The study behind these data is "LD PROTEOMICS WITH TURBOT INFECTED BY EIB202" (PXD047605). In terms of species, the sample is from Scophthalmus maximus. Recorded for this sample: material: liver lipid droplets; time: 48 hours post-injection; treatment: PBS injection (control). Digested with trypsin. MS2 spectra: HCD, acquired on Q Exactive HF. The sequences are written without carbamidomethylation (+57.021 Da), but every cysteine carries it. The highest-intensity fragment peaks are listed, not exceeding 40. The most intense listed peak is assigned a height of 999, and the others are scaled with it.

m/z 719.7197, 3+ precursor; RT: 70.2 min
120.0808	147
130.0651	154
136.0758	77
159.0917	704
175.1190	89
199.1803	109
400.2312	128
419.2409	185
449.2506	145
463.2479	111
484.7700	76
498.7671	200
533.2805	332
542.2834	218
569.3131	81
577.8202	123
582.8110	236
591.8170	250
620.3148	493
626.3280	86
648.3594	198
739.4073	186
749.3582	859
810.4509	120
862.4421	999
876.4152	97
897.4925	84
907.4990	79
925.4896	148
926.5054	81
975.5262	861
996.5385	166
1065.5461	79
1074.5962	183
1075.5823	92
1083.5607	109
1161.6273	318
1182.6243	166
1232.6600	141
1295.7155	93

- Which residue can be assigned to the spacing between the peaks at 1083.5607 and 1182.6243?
  The gap is 99.0636, which matches valine (V), residue mass 99.0684.

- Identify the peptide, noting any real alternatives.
  RKDPELWASVLLESNPFR
Assignment confidence: confident, 99%

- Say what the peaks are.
  120.0808 is imm F; 159.0917 is imm W; 175.1190 is y1+; 400.2312 is b3+; 419.2409 is y3+; 463.2479 is b7++; 498.7671 is b8++; 533.2805 is y4+; 542.2834 is b9++; 582.8110 is b10-H2O++; 591.8170 is b10++; 620.3148 is y5+; 626.3280 is b5+; 648.3594 is b11++; 739.4073 is b6+; 749.3582 is y6+; 862.4421 is y7+; 897.4925 is a7+; 925.4896 is b7+; 975.5262 is y8+; 1065.5461 is b9-H2O+; 1074.5962 is y9+; 1083.5607 is b9+; 1161.6273 is y10+; 1182.6243 is b10+; 1232.6600 is y11+; 1295.7155 is b11+